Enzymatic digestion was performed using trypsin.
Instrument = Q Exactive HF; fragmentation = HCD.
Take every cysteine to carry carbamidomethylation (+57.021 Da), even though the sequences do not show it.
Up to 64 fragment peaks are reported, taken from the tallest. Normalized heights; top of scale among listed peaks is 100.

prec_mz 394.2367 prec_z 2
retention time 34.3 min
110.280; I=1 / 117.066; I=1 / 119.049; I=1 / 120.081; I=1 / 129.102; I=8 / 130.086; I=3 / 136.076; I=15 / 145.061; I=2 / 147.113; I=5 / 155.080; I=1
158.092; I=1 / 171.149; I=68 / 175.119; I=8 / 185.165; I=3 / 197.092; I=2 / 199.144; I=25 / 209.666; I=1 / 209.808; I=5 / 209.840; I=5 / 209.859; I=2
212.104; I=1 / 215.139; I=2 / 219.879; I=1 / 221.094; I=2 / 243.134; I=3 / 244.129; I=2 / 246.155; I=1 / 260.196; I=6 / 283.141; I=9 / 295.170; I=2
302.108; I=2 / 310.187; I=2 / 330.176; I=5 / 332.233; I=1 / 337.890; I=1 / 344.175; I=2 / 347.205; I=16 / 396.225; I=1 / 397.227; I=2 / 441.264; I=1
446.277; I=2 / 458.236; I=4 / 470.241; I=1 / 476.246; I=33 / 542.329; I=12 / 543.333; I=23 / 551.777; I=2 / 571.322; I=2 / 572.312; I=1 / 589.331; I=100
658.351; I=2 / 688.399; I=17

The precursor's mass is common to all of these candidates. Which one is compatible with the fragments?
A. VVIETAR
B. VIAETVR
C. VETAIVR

The answer is A.

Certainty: 99%
Annotation:
  175.119 y1
  246.155 y2
  347.205 y3
  476.246 y4
  589.331 y5
  295.170 y5++
  688.399 y6
  199.144 b2
  158.092 y1-NH3
  330.176 y3-NH3
  458.236 y4-H2O
  571.322 y5-H2O
  171.149 a2
  215.139 int. IE-CO
  243.134 int. IE